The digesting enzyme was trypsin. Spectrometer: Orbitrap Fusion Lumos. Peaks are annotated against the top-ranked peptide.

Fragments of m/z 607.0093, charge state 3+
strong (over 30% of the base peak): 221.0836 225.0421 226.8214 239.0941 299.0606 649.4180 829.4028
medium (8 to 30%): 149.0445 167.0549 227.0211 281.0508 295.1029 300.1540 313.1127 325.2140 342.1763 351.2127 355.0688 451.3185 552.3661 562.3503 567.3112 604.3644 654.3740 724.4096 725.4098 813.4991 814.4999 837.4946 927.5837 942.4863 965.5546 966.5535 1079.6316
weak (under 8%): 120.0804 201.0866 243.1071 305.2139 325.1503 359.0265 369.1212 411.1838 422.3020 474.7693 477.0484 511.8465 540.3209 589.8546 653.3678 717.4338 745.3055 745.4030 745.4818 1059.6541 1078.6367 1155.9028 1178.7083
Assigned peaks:
F immonium 120.0804
cleaved tag 305.2139
y3++ 325.2140
y1+ 451.3185
y2+ 552.3661
b2+ 567.3112
y3+ 649.4180
b4+ 829.4028
b5+ 942.4863
Likeliest peptide: (tmtpro)-FDFDLLDPTK(tmtpro) - high, 99%
Calculated monoisotopic mass: 1818.0060 Da
Precursor mass error: +0.0 ppm
Matched intensity: 20%
Backbone bonds with an ion: 6 of 9
Order taken from the database: F1-D2, F3-D4, L6-D7